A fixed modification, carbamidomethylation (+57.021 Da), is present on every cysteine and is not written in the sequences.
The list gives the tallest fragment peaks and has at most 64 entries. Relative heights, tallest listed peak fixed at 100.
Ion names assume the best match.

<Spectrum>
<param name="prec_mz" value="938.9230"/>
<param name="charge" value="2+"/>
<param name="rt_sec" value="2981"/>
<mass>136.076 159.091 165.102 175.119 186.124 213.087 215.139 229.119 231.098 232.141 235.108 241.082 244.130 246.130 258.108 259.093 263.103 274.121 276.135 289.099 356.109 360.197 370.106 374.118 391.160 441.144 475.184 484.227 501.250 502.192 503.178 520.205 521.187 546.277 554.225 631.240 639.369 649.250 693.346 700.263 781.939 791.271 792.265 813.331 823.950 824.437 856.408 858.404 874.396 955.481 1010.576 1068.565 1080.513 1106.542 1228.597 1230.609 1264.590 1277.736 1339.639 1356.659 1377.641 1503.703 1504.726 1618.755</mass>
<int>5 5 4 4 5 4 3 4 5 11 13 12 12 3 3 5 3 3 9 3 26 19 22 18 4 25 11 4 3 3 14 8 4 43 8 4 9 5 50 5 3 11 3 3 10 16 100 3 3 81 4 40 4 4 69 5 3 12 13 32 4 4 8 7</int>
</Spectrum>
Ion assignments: 175.12 = y1 +R, 232.14 = y2 +G, 360.20 = y3 +Q, 546.28 = y4 +W, 693.35 = y5 +F, 856.41 = y6 +Y, 955.48 = y7 +V, 1068.57 = y8 +I, 1228.60 = y9 +C, 1356.66 = y10 +Q, 1503.70 = y11 +F, 1618.76 = y12 +D, 874.40 = y13^2 +E, 259.09 = b2 +EE, 374.12 = b3 +D, 521.19 = b4 +F, 649.25 = b5 +Q, 1339.64 = y10-NH3, 241.08 = b2-H2O, 356.11 = b3-H2O, 503.18 = b4-H2O, 631.24 = b5-H2O, 791.27 = b6-H2O, 231.10 = a2, 235.11 = int. DF-CO, 263.10 = int. DF, 274.12 = int. CI, 276.14 = int. FQ, 289.10 = int. QC, 391.16 = int. DFQ, 501.25 = int. QCIV, 520.21 = int. EDFQ, 136.08 = Y immonium, 159.09 = W immonium
Candidate: EEDFQCIVYFWQGR
Confidence: confident, 99%
Calculated mass: 1875.8250 Da; Mass error: +3.4 ppm; Matched intensity: 75%; Cleavages seen: 13 of 13

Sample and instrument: The sample originates from Homo sapiens. Sample details: run type: fraction series; strain: Hep3B; material: cells; health: hepatocellular carcinoma; method: Q Exactive, data-dependent LC-MS/MS; fraction: fraction 11. The experiment used HCD for fragmentation.